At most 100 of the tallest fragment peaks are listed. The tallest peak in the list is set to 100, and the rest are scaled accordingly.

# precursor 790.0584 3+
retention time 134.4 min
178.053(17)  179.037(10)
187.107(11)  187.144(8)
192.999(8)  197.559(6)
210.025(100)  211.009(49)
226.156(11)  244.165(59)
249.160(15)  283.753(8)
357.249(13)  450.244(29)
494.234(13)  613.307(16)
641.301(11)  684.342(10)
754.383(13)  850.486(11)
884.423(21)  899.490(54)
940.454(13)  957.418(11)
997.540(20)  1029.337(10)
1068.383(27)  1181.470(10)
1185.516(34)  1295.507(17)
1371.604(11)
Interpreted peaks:
  226.16 y2-H2O
  244.17 y2
  249.16 a2
  357.25 y3
  450.24 internal-LQHA
  494.23 internal-EQHV
  613.31 b5
  684.34 b6
  850.49 y7
  884.42 b8
  997.54 y8
  1185.52 b10
  1371.60 b11
Rank 1: YLQHAAAEWDWFEQHVLPK
Estimated confidence: 90%
Formula: C113H154N28O29 | Precursor mass error: +4.1 ppm | Matched intensity: 41% | Bond coverage: 8 of 18

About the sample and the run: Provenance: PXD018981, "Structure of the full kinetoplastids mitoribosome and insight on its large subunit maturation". The study's record names Leishmania tarentolae and Trypanosoma cruzi cruzi. The digestion used trypsin. What were the spectra measured on? Q Exactive.